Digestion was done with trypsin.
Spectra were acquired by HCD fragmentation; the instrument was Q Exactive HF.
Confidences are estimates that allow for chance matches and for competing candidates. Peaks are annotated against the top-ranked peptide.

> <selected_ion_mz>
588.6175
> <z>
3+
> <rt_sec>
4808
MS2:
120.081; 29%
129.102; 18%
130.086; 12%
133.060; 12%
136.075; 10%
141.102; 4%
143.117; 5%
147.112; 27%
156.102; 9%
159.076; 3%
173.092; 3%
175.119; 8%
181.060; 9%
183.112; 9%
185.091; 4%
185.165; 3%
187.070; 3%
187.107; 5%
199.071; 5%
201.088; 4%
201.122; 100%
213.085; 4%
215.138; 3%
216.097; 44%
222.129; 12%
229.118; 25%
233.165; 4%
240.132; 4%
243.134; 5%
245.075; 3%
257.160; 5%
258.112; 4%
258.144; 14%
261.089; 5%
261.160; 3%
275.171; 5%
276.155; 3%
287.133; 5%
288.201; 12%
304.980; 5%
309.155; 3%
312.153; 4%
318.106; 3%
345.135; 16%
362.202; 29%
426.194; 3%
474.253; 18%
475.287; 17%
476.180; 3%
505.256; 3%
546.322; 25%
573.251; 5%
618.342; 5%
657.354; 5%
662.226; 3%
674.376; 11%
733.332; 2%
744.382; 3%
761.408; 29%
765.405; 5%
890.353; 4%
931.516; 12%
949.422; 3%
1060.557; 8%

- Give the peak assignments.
  129.102: y1-H2O
130.086: y1-NH3
147.112: y1
159.076: internal EG-CO
173.092: y3-NH3^2+
187.070: internal EG
201.122: a2
216.097: internal SQ
229.118: b2
257.160: y2-H2O
258.144: y2-NH3
261.089: internal EM
275.171: y2
287.133: internal SQA
362.202: y3
426.194: b4-H2O
475.287: y4
476.180: internal SQEM
546.322: y5
573.251: b5
657.354: y6-NH3
674.376: y6
744.382: y7-NH3
761.408: y7
890.353: b8
931.516: y9
1060.557: y10

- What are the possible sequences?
  DISQEMEGLSQALSQK
Match probability: 99%

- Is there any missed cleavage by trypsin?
  None present.

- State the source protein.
  Golgb1 protein (Golgb1, B2RWW2), residues 857 to 872.

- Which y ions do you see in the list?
  y1, y2, y3, y4, y5, y6, y7, y9 and y10.